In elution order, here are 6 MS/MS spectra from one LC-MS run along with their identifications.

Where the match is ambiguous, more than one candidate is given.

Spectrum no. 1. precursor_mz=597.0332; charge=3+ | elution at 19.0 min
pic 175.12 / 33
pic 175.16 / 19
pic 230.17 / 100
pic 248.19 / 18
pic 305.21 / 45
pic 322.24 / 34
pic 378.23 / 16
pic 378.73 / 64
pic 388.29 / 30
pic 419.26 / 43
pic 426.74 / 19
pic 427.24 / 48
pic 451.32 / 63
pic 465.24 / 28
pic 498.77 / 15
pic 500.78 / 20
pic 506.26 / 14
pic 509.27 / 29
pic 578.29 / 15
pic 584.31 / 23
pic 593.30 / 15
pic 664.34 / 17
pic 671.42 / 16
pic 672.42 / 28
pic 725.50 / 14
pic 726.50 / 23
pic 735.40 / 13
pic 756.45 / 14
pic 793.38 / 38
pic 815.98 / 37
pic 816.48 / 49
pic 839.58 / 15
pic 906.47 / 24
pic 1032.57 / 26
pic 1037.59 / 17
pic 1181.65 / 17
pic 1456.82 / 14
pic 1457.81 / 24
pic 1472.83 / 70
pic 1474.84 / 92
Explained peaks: 305.21: intact tag, 451.32: y1, 465.24: b1, 593.30: b2, 664.34: b3, 793.38: b4, 906.47: b5
Candidates, best first:
* [+304.2071]-C[+57.0215]QAELK[+304.2071]K[+304.2071] [90%]
Chemical formula: C60[13C]21H140N14[15N]6O21S

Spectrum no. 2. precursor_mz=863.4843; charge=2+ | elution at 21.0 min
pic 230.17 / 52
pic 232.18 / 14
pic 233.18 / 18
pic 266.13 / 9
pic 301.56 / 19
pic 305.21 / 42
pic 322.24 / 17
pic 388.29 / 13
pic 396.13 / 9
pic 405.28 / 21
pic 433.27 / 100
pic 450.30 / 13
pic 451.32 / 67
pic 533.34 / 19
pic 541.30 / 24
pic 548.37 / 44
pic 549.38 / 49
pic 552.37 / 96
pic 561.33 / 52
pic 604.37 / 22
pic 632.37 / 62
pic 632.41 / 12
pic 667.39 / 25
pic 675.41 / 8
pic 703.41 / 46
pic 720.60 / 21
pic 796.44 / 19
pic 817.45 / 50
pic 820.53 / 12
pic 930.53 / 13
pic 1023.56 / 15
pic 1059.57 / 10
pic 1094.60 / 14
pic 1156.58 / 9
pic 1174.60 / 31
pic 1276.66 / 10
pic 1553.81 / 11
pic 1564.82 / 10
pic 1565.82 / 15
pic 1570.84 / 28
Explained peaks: 305.21: intact tag, 405.28: a1, 433.27: b1, 451.32: y1, 533.34: a2, 552.37: y2, 561.33: b2, 604.37: a3, 632.37: b3, 667.39: y3, 675.41: a4, 703.41: b4, 796.44: y4, 817.45: b5, 930.53: b6, 1023.56: y6, 1059.57: b7, 1094.60: y7, 1174.60: b8
Candidates, best first:
* [+304.2071]-QQAANLEDTK[+304.2071] [99%]
Chemical formula: C61[13C]14H126N16[15N]4O25

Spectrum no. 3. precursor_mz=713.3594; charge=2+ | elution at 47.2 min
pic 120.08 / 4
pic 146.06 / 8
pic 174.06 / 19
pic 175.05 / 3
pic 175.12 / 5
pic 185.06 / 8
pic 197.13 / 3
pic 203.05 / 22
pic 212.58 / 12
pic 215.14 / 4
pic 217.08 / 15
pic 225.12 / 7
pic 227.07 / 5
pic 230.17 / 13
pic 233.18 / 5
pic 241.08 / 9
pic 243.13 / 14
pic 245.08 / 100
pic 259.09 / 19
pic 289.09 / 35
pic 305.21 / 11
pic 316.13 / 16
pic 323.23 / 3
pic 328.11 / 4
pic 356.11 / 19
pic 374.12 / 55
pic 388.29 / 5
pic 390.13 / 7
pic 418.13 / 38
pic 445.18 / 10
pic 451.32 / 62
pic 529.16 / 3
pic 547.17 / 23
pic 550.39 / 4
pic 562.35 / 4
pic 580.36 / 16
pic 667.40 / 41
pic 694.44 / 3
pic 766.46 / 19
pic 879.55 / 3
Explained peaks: 146.06: a1, 174.06: b1, 215.14: internal-EI-28, 217.08: internal-SE, 225.12: internal-EI-18, 227.07: internal-DE-18, 241.08: internal-EE-18, 243.13: internal-EI, 245.08: internal-DE, 259.09: internal-EE, 289.09: b2, 305.21: intact tag, 356.11: internal-DEE-18, 374.12: internal-DEE, 390.13: a3, 418.13: b3, 451.32: y1, 529.16: b4-18, 547.17: b4, 562.35: y2-18, 580.36: y2, 667.40: y3, 766.46: y4, 879.55: y5
Candidates, best first:
* [+42.0106]-MDEEIVSEK[+304.2071] [99%]
Chemical formula: C54[13C]7H101N11[15N]2O23S

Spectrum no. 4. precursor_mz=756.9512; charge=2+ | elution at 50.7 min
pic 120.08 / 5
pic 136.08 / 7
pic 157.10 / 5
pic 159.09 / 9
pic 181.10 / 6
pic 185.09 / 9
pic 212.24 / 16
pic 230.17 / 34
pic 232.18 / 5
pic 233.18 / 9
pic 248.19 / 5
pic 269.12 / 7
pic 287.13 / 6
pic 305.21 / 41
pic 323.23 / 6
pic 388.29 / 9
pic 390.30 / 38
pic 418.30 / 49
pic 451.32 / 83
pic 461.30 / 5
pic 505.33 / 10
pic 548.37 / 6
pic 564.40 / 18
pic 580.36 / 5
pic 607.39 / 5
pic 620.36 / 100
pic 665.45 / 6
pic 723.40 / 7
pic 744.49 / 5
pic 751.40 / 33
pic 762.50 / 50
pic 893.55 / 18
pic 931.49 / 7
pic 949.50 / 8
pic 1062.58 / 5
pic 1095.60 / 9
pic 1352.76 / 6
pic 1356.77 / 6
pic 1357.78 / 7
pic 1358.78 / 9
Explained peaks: 305.21: intact tag, 390.30: a1, 418.30: b1, 451.32: y1, 505.33: b2, 564.40: y2, 620.36: b3, 665.45: y3, 723.40: a4, 744.49: y4-18, 751.40: b4, 762.50: y4, 893.55: y5, 931.49: b6-18, 949.50: b6, 1062.58: b7, 1095.60: y7
Candidates, best first:
* [+304.2071]-ISDMPTIK[+304.2071] [99%]
Chemical formula: C55[13C]14H119N11[15N]4O19S

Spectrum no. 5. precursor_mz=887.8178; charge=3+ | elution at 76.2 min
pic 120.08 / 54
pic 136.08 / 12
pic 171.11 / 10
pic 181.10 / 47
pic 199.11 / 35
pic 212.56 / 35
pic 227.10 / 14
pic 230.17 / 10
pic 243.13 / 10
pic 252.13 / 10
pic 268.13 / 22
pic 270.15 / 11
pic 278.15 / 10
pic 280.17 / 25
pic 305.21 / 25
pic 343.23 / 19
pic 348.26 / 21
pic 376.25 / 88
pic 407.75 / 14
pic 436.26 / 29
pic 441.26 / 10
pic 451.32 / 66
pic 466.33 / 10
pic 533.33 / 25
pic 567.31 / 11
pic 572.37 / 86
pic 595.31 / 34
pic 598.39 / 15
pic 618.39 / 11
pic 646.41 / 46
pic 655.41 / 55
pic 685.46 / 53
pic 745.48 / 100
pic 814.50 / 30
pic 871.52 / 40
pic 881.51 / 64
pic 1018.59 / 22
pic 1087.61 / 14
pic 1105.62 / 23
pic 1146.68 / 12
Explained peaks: 120.08: immonium F, 136.08: immonium Y, 171.11: internal-PT-28, 181.10: internal-PT-18, 199.11: internal-PT, 227.10: internal-PE, 243.13: internal-IE, 305.21: intact tag, 348.26: a1, 376.25: b1, 441.26: y5(2+), 451.32: y1, 572.37: b3, 598.39: y2, 655.41: y3, 685.46: b4, 814.50: b5, 871.52: b6, 881.51: y5, 1018.59: b7, 1087.61: b8-18, 1105.62: b8
Candidates, best first:
* [+304.2071]-APVIEGFSPTVYTNPEGFK[+304.2071] [99%]
Chemical formula: C112[13C]14H191N23[15N]4O35

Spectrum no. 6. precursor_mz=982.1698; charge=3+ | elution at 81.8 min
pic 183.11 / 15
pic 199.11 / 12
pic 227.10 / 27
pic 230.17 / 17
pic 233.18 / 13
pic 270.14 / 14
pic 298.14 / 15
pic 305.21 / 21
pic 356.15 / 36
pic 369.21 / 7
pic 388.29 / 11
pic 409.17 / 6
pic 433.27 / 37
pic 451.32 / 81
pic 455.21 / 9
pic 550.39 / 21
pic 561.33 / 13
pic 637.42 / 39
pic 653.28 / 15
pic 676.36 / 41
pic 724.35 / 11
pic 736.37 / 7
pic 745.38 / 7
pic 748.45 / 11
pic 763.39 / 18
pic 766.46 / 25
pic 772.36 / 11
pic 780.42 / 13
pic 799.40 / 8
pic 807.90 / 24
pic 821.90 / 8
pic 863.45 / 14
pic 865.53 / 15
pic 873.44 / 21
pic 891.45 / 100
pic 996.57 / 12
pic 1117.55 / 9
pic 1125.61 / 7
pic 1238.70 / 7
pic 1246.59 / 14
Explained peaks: 199.11: internal-PE-28, 227.10: internal-PE, 305.21: intact tag, 356.15: internal-PEE, 433.27: b1, 451.32: y1, 455.21: internal-PEEV, 550.39: y2, 561.33: b2, 637.42: y3, 676.36: b3, 745.38: b4-18, 748.45: y4-18, 763.39: b4, 766.46: y4, 863.45: a5, 865.53: y5, 873.44: b5-18, 891.45: b5, 996.57: y6, 1117.55: b7, 1125.61: y7, 1238.70: y8, 1246.59: b8
Candidates, best first:
* [+304.2071]-QQDSQPEEVM[+15.9949]DVLEMVESVK[+304.2071] [99%]
Chemical formula: C112[13C]14H208N26[15N]4O45S2

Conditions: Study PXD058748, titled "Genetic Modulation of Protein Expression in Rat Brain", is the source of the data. The sample is from Rattus norvegicus. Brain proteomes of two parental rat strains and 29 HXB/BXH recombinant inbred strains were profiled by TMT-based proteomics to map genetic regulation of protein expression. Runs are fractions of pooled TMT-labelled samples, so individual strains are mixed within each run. Recorded for this sample: material: whole brain. The sample was digested using trypsin. The mass spectrometer used was Orbitrap Fusion, with HCD as the fragmentation method.